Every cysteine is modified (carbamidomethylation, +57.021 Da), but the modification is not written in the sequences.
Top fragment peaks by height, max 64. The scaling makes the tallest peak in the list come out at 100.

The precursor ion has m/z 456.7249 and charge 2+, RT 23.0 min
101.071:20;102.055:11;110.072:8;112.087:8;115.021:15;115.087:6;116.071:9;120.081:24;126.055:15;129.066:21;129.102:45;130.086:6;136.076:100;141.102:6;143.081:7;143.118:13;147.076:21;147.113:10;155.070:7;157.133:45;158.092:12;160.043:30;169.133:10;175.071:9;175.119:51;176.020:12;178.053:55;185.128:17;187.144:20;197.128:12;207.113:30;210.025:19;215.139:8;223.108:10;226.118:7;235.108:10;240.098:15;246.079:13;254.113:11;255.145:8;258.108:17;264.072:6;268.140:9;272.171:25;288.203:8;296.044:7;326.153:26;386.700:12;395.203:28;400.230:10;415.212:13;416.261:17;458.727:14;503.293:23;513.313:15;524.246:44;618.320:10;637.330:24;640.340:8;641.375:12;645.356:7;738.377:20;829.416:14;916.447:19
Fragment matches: {"175.12": "y1+", "395.20": "y3+", "524.25": "y4+", "637.33": "y5+", "738.38": "y6+", "175.07": "b2+", "158.09": "y1-NH3+", "254.11": "y4-NH3++", "258.11": "b3-H2O+", "147.08": "a2+", "102.06": "imm(E)", "112.09": "imm(R-NH3)", "136.08": "imm(Y)"}
Peptide: SSTLEGYR (near certain)
PTMs: none | Elemental formula: C38H61N11O15 | Calculated monoisotopic mass: 911.4349 Da | Error: +0.4 ppm | Share of listed intensity explained: 31% | Bonds covered: 5 of 7 | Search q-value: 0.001 | Precursor neutral mass: 911.435 Da

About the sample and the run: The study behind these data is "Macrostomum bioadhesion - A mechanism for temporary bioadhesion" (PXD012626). In terms of species, the sample is from Macrostomum lignano. Protein cleavage by trypsin. Fragmentation was carried out by HCD, with Q Exactive as the instrument.